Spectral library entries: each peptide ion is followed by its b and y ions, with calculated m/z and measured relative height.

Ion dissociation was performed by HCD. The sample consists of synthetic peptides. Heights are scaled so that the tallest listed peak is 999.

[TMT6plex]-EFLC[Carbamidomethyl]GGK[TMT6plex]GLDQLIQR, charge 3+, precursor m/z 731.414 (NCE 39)
175.119 779 y1
303.178 200 y2
359.213 669 b1
416.262 110 y3
506.281 460 b2
529.346 90 y4
619.365 320 b3
625.852 170 b7++
650.401 30 y9++
654.363 200 b8++
657.404 999 y5
678.912 60 y10++
707.422 110 y11++
710.905 130 b9++
768.418 849 b10++
772.431 80 y6
779.396 120 b4
787.438 150 y12++
832.448 420 b11++
836.417 50 b5
843.980 100 y13++
885.515 40 y7
888.990 200 b12++
893.439 40 b6
917.514 180 y14++
942.537 120 y8
945.532 70 b13++
1009.561 90 b14++

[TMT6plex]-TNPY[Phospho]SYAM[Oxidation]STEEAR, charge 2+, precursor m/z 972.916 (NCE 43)
175.119 599 y1
246.156 679 y2
331.218 699 b1
375.199 240 y3
445.261 999 b2
504.241 190 y4
542.314 60 b3
605.289 280 y5
692.321 250 y6
785.343 90 b4
872.375 130 b5
1035.439 130 b6
1106.476 90 b7

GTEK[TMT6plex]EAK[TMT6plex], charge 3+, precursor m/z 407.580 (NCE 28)
159.076 240 b2
224.160 50 y2++
323.192 60 b4++
376.276 999 y1
447.313 879 y2
467.310 829 y4++
531.832 559 y5++
576.355 609 y3
645.377 110 b4

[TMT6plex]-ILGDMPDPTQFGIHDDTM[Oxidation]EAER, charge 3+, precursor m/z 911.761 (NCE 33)
175.119 140 y1
343.254 180 b1
375.199 80 y3
456.338 100 b2
504.241 40 y4
513.360 40 b3
560.222 320 y9++
616.764 20 y10++
628.387 519 b4
645.275 120 y11++
752.324 80 y6
759.427 500 b5
782.838 40 y13++
833.362 20 y14++
876.453 60 b14++
881.889 320 y15++
933.966 40 b15++
971.507 999 b7
982.378 140 y8
987.929 20 y17++
991.480 40 b16++
1119.437 160 y9
1169.607 100 b9
1289.543 80 y11
1297.666 60 b10
1436.611 20 y12
1501.756 40 b12
1614.840 20 b13

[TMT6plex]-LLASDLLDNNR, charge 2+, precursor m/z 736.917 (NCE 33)
175.119 180 y1
289.162 40 y2
343.254 529 b1
403.205 999 y3
456.338 370 b2
518.232 90 y4
527.375 210 b3
614.407 50 b4
631.316 60 y5
729.434 749 b5
744.400 639 y6
842.518 220 b6
859.427 60 y7
946.459 140 y8
955.603 170 b7
1017.496 280 y9
1070.630 470 b8
1130.580 380 y10
1184.672 40 b9
1298.715 70 b10

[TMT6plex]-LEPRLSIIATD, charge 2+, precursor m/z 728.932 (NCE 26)
235.092 150 y2
306.130 60 y3
343.254 90 b1
472.297 569 b2
519.829 140 b7++
576.371 310 b8++
611.890 440 b9++
662.414 999 b10++
985.568 779 y9
1038.651 80 b7
1114.610 110 y10
1151.735 90 b8
1222.772 150 b9

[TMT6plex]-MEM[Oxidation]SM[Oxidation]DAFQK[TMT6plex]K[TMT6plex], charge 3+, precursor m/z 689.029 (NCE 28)
361.211 50 b1
376.276 100 y1
431.300 50 y3++
490.253 50 b2
504.834 50 y4++
540.352 999 y5++
597.866 50 y6++

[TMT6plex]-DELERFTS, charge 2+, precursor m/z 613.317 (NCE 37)
106.050 23 y1
207.098 174 y2
345.197 453 b1
354.166 46 y3
436.737 779 b5++
474.240 743 b2
510.267 441 y4
560.795 256 b7++
587.324 999 b3
639.310 105 y5
716.366 837 b4
752.394 372 y6
881.436 929 y7